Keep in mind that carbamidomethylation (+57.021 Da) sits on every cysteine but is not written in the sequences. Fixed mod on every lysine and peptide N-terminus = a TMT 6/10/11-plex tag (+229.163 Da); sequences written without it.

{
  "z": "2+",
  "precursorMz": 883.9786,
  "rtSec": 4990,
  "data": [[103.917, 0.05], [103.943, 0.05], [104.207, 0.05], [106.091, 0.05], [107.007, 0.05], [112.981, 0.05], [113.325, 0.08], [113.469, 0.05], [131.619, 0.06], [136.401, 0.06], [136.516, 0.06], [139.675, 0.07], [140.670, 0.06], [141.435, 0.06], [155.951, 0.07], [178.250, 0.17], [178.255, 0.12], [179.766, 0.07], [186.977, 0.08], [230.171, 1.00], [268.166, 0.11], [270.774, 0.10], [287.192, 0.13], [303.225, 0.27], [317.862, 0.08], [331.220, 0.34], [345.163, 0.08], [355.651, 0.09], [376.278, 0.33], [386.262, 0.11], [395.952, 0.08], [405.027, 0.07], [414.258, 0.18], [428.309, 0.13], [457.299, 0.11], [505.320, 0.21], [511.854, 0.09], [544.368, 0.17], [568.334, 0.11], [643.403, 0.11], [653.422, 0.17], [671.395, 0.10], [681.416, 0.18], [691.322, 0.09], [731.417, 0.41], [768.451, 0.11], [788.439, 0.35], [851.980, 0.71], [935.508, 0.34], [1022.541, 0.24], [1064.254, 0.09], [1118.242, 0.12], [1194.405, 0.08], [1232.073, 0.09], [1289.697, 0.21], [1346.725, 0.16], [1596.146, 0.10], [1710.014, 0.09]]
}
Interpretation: TM(ox)PGLSFGPEEK, 0.99
Elemental formula: C73[13C]8H129N15[15N]2O24S
Theoretical neutral mass: 1765.9326 Da
Mass error: +5.7 ppm
Explained intensity: 58%
Cleavages seen: 8 of 11
Protein's organism: Desulfitobacterium hafniense
Observed mass: 1765.943 Da
Identified fragments:
y1	376.278
y2	505.320
y4	731.417
y5	788.439
y6	935.508
y7	1022.541
y10	1289.697
b1	331.220
b2-CH4SO	414.258
b4-CH4SO	568.334
b5-CH4SO	681.416
b6-CH4SO	768.451
a1	303.225
p-CH4SO++	851.980
PGL internal	268.166
tag ion	230.171

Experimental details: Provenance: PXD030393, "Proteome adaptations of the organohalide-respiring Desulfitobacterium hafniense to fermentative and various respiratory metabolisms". Sample origin: Desulfitobacterium hafniense DCB-2. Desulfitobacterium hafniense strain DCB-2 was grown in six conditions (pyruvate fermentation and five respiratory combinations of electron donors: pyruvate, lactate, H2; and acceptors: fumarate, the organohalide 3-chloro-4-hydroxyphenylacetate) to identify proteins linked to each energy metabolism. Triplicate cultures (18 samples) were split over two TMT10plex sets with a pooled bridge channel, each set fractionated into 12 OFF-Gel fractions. Sample conditions: strain: DCB-2; material: cells; extract: OFF-Gel peptide fraction; fraction: 02. The digest was prepared with trypsin. Instrument: Orbitrap Fusion Lumos; fragmentation: HCD.